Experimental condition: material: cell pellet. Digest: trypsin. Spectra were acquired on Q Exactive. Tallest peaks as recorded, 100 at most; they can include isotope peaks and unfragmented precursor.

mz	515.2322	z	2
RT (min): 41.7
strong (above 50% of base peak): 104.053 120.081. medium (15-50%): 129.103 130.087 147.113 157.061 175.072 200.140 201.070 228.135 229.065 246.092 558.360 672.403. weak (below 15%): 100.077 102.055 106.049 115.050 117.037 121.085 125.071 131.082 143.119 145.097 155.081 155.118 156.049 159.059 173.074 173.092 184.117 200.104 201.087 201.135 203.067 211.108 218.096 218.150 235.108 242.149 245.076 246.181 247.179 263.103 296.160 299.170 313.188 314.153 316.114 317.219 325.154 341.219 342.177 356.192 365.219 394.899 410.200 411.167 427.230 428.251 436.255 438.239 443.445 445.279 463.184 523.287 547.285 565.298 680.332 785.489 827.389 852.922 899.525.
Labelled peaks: 147.113 is y1, 218.150 is y2, 365.219 is y3, 436.255 is y4, 565.298 is y5, 680.332 is y6, 827.389 is y7, 203.067 is b2, 129.103 is y1-H2O, 130.087 is y1-NH3, 200.140 is y2-H2O, 547.285 is y5-H2O, 175.072 is a2, 316.114 is internal DEA, 463.184 is internal FDEA, 102.055 is immonium E, 120.081 is immonium F, 121.085 is immonium F iso1
Putative peptide: SDFDEAFAK (near certain, 99%)
Modifications: none; Formula: C46H64N10O17; Error: +4.6 ppm; Bond coverage: 7 of 8; Protein: Hexokinase (HMPREF9195_01356, A0AA87TEV2); Position in protein: 264-272; Observed mass: 1028.450 Da
Probable co-eluting peptide: MNINIQAVK/2 at m/z 515.79, with 246.092 is b2, 246.181 is y2, 317.219 is y3, 445.279 is y4, 558.360 is y5, 672.403 is y6, 785.489 is y7